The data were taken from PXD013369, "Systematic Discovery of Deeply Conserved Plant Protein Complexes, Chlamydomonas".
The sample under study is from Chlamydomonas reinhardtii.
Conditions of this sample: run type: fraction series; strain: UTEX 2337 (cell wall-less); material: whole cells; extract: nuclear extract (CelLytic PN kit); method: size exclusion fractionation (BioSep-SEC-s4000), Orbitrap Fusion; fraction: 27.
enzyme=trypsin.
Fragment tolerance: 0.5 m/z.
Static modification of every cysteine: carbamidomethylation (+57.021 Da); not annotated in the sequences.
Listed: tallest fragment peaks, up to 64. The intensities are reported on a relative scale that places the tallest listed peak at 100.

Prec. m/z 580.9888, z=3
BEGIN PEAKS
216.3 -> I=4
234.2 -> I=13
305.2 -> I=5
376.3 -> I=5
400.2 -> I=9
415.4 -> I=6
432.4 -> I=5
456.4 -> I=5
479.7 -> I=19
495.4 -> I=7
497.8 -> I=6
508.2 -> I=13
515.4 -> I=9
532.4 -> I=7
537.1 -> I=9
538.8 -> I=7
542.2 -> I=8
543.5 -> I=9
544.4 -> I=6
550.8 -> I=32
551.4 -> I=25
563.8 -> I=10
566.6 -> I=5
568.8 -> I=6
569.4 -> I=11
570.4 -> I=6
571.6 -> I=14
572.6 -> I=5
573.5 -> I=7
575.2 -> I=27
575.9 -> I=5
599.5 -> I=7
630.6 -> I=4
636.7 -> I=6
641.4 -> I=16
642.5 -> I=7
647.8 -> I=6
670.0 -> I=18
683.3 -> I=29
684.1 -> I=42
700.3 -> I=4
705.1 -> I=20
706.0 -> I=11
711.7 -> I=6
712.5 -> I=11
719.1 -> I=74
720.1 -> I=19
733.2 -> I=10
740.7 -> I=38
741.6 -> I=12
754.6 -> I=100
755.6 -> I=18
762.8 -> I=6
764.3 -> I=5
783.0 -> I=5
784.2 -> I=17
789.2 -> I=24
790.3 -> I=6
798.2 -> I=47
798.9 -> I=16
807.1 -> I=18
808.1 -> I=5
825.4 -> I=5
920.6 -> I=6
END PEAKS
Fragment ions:
234.2: y2
305.2: y3
376.3: y4
641.4: y7
712.5: y8
825.4: y9
711.7: y15^2+
573.5: b4
515.4: b9^2+
550.8: b10^2+
599.5: b11^2+
400.2: b11^3+
683.3: b13^2+
719.1: b14^2+
479.7: b14^3+
754.6: b15^2+
798.2: b16^2+
789.2: b16-H2O^2+ or y16^2+
575.2: p-H2O^3+
642.5: y7 isotope
Peptide: YRRPGQASLAPPAAASK 99%
Mods: none
Formula: C76H125N25O22
Error: +0.8 ppm
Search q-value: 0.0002
Taxon: Chlamydomonas reinhardtii